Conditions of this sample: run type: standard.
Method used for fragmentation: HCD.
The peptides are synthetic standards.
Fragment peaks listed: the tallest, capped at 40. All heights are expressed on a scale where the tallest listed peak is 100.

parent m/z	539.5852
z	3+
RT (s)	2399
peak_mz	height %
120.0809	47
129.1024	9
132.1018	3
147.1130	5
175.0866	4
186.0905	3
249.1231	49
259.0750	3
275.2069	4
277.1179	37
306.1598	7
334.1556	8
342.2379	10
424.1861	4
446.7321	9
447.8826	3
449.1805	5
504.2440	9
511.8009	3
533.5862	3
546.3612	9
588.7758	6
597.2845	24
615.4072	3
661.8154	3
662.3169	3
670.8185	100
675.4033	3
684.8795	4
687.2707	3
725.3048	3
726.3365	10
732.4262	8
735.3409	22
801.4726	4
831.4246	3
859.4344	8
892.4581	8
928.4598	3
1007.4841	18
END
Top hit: FEFWDC(+57.02)GESALKK
Assignment confidence: 0.99
Could also be: none in contention
Modifications: carbamidomethylation on C6
Elemental formula: C74H105N17O22S
Error: -0.2 ppm
Intensity explained: 87%
Cleavages seen: 10 of 12
Measured neutral mass: 1615.734 Da
Order not fixed by the main ion series: S9-L11
Assigned peaks:
- 147.1130: y1 +K
- 275.2069: y2 +K
- 546.3612: y5 +SAL
- 675.4033: y6 +E
- 732.4262: y7 +G
- 892.4581: y8 +C(+57.02)
- 446.7321: y8^2
- 1007.4841: y9 +D
- 504.2440: y9^2
- 597.2845: y10^2 +W
- 670.8185: y11^2 +F
- 735.3409: y12^2 +E
- 277.1179: b2 +FE
- 424.1861: b3 +F
- 129.1024: y1-H2O
- 588.7758: y10-NH3^2
- 661.8154: y11-H2O^2
- 726.3365: y12-H2O^2
- 249.1231: a2
- 533.5862: precursor-H2O^3
- 306.1598: internal FW-CO
- 334.1556: internal FW
- 449.1805: internal FWD
- 120.0809: imm(F)
- 662.3169: y11-H2O^2+i